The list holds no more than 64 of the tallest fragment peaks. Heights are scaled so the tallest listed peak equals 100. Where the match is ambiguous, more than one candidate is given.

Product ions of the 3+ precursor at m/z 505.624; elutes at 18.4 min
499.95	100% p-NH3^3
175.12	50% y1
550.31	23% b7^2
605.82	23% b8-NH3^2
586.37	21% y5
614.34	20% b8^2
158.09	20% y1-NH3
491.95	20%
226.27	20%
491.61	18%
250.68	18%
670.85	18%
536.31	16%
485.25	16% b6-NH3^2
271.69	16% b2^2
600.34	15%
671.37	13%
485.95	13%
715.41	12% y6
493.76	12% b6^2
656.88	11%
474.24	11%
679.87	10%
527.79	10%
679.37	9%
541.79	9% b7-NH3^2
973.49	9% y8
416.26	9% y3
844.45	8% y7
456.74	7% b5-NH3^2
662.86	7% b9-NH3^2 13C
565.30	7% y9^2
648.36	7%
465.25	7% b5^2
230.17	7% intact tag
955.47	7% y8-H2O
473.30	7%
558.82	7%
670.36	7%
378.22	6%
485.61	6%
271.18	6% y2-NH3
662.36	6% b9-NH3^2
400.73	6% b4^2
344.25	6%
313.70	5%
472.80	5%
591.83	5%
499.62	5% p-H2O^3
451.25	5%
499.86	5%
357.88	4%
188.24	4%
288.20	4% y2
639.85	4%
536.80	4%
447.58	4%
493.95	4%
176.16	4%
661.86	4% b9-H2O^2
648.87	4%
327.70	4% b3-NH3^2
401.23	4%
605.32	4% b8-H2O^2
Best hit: [TMT6plex]-RREEEGLQLR
Conf.: uncertain
Also possible: [TMT6plex]-RREEEGIQLR (uncertain)
I/L variants: identical fragment masses.
Neutral mass: 1513.850 Da

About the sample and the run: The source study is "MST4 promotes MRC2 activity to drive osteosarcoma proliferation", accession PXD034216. Species of origin: Homo sapiens. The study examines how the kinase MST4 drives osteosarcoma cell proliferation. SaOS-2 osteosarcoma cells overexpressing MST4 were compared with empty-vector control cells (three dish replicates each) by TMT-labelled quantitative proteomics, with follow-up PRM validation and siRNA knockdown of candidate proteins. Sample conditions: strain: SaOS-2; material: osteosarcoma cells; tmt mix: MST4 overexpression and empty vector control, three replicates each. The proteins underwent trypsin digestion. Setup: Orbitrap Fusion, HCD.